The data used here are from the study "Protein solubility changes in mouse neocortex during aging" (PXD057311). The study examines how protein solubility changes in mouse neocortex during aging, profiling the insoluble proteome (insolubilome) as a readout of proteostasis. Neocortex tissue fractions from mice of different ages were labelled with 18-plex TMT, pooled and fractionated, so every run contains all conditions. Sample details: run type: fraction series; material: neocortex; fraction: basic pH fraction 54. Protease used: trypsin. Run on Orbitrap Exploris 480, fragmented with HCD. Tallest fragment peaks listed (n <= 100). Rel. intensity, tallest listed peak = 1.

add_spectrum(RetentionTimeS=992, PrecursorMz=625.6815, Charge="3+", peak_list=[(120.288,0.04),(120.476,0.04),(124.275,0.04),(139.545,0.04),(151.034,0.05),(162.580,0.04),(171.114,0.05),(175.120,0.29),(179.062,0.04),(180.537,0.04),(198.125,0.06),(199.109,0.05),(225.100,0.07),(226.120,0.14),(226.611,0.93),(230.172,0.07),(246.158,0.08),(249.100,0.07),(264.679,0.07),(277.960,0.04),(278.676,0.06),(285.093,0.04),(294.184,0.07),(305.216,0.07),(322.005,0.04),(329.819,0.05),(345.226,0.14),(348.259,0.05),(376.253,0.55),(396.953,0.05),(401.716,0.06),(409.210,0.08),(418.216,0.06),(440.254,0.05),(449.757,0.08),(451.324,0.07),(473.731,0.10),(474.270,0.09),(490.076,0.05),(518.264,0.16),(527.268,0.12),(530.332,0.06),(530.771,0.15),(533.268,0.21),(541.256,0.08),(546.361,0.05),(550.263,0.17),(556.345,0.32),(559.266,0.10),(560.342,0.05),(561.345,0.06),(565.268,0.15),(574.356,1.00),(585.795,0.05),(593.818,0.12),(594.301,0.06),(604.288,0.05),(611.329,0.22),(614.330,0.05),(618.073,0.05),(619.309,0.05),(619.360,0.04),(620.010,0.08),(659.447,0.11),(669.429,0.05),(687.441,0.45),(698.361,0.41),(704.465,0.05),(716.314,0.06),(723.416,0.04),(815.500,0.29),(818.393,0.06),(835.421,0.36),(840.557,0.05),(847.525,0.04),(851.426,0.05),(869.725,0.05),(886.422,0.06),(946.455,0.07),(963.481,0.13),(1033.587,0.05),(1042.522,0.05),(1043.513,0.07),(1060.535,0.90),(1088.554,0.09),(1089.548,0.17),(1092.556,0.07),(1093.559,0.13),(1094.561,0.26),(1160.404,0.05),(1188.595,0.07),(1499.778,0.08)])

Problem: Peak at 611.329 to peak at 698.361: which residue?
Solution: The distance between the peaks is 87.032, which fits the residue mass of serine (S), 87.032.

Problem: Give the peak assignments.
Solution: 171.114 (int(AV)), 175.120 (y1), 198.125 (int(QP-CO)), 199.109 (int(PT)), 225.100 (int(HS)), 226.120 (int(QP)), 305.216 (whole tag), 345.226 (y3), 348.259 (a1), 376.253 (b1), 409.210 (y7-H2O 2+), 418.216 (y7 2+), 440.254 (int(PTIQ)), 473.731 (y8-NH3 2+), 474.270 (y4), 530.771 (y9 2+), 546.361 (a3), 556.345 (b3-H2O), 574.356 (b3), 585.795 (y10-H2O 2+), 594.301 (y5-NH3), 611.329 (y5), 620.010 (prec-NH3 3+), 659.447 (a4), 669.429 (b4-H2O), 687.441 (b4), 698.361 (y6), 716.314 (int(PQHSHE)), 815.500 (b5), 818.393 (y7-NH3), 835.421 (y7), 946.455 (y8-NH3), 963.481 (y8), 1042.522 (y9-H2O), 1043.513 (y9-NH3), 1060.535 (y9), 1188.595 (y10), 1499.778 (y13)

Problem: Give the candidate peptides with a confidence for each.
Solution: [TMTpro]-APTIQPQHSHEAVR, very high, 99%

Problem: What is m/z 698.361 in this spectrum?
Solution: Peak at m/z 698.361, assigned y6: the last 6 residues (SHEAVR), charge 1+.

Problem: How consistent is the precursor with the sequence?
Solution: m/z calculated: 625.6767. Resulting error: +7.6 ppm.

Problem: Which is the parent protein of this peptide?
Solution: Protein FAM131B (Fam131b, Q3TY60), residues 94 to 107.